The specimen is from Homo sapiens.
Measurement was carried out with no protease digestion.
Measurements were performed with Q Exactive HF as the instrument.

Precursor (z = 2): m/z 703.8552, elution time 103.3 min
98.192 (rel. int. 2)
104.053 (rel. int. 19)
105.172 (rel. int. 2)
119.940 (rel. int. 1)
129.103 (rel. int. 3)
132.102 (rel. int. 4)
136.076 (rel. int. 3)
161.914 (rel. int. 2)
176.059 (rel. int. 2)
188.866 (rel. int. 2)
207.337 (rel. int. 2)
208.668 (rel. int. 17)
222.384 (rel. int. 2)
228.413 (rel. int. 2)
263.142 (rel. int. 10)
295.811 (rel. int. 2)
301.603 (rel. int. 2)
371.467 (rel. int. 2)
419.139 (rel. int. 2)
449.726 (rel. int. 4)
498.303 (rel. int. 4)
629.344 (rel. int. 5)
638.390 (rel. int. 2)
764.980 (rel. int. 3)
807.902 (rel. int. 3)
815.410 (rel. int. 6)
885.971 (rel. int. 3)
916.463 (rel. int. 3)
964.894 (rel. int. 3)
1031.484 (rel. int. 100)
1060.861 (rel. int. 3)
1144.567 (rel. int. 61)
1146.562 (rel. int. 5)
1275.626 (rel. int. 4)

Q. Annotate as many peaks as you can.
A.
m/z 132.102: y1 +L
m/z 263.142: y2 +M
m/z 498.303: b4
m/z 629.344: b5 +M
m/z 815.410: b7 +GE
m/z 916.463: b8 +T
m/z 1031.484: b9 +D
m/z 1144.567: b10 +L
m/z 449.726: b8-H2O++
m/z 104.053: imm M

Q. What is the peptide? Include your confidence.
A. RLLDMGETDLML
Reliability: 99%

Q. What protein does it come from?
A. Protein unc-45 homolog A (UNC45A, Q9H3U1), residues 202 to 213.

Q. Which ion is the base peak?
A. For m/z 1031.484, the assignment is b9: the first 9 residues (RLLDMGETD), charge 1+.

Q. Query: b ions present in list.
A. b4, b5, b7, b8, b9 and b10.